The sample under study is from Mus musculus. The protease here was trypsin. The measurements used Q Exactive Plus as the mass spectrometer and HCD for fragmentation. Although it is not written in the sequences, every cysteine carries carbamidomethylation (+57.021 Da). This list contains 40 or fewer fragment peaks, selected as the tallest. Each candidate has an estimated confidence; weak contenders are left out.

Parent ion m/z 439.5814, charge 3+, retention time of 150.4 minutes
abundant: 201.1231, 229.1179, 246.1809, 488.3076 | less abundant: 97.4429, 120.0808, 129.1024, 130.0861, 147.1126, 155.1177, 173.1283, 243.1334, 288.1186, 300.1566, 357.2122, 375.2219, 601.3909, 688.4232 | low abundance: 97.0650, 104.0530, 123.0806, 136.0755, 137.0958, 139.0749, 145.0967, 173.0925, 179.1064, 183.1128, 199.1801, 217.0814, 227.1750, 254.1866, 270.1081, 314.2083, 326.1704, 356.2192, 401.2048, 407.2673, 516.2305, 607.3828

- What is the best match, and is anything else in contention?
  DLATDLSLIEVK (near certain, 99%)

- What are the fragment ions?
  129.10 (y1-H2O) | 130.09 (y1-NH3) | 145.10 (int. AT-CO) | 147.11 (y1) | 173.09 (int. AT) | 199.18 (int. LI-CO) | 201.12 (a2) | 217.08 (int. TD) | 227.18 (int. LI) | 229.12 (b2) | 243.13 (int. IE) | 246.18 (y2) | 270.11 (int. ATD-H2O) | 288.12 (int. ATD) | 300.16 (b3) | 314.21 (int. LSL) | 356.22 (int. LIE) | 357.21 (y3-H2O) | 375.22 (y3) | 401.20 (b4) | 488.31 (y4) | 516.23 (b5) | 601.39 (y5) | 688.42 (y6)